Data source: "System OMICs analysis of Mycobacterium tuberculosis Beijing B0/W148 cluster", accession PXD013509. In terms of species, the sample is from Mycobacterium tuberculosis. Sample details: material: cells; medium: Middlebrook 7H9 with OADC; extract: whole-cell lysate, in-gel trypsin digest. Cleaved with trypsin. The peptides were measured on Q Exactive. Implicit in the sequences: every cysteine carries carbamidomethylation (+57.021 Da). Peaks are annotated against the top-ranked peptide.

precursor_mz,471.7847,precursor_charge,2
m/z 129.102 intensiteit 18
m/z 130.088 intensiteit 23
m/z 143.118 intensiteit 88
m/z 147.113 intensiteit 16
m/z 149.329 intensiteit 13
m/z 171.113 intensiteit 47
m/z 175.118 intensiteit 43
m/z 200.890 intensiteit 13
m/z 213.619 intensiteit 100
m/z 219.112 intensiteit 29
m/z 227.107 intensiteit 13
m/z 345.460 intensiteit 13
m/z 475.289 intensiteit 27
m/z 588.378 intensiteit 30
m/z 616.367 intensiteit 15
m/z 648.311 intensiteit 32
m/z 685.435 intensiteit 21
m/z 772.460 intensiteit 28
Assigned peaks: y1 +K (147.11), y4 +TVQ (475.29), y5 +L (588.38), y6 +P (685.44), y7 +S (772.46), b2 +AV (171.11), y1-H2O (129.10), y1-NH3 (130.09), a2 (143.12)
Possible sequences:
1. AVSPLTVQK (confidence 99%)
Mods: none | Elemental formula: C42H75N11O13 | Calculated mass: 941.5546 Da | Share of listed intensity explained: 52% | Bond coverage: 5 of 8 | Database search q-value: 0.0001 | Protein: 3-oxoacyl-[acyl-carrier-protein] synthase 2 (kasB, P9WQD7) | Location: 135-143 | Organism: Mycobacterium tuberculosis | Neutral mass: 941.555 Da